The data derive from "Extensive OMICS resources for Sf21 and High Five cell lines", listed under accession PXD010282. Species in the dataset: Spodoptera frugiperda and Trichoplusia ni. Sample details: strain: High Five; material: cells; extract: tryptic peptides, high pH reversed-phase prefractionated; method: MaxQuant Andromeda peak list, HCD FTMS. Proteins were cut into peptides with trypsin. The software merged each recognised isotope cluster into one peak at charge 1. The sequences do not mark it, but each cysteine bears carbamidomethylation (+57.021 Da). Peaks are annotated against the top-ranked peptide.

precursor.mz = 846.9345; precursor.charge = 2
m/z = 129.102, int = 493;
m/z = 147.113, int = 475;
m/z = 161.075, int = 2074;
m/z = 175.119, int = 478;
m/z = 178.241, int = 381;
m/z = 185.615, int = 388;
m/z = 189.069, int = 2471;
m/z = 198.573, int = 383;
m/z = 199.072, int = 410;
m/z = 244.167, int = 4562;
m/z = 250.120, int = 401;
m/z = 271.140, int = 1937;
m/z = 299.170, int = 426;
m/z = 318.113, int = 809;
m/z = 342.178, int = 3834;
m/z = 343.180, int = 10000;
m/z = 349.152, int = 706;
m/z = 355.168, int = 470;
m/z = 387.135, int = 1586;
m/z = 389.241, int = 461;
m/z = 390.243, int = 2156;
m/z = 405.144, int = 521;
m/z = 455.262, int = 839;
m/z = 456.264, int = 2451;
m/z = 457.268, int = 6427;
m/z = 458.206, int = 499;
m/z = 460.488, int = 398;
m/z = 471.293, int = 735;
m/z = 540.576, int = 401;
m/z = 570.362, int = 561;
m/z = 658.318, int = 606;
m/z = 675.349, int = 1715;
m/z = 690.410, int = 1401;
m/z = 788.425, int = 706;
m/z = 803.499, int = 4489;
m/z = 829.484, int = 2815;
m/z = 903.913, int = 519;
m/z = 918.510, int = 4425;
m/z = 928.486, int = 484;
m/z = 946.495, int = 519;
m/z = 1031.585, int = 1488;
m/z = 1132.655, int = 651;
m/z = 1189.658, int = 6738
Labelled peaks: y1 +K (147.113); y2 +P (244.167); y4 +NI (471.293); y5 +V (570.362); y8 +GYQ (918.510); y9 +I (1031.585); y11 +GT (1189.658); b2 +GM (189.069); b3 +E (318.113); b4 +S (405.144); y1-H2O (129.102); b4-H2O (387.135); a2 (161.075); internal-QVN (342.178); internal-GYQ (349.152); internal-QVNI (455.262)
Match: GMESVGTIGYQVNIPK [near certain]
Modified residues: none
Molecular formula: C74H121N19O24S
Bonds covered: 10 of 15
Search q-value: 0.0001
Order not fixed by the main ion series: G1-M2, G6-T7, G9-Q11, N13-I14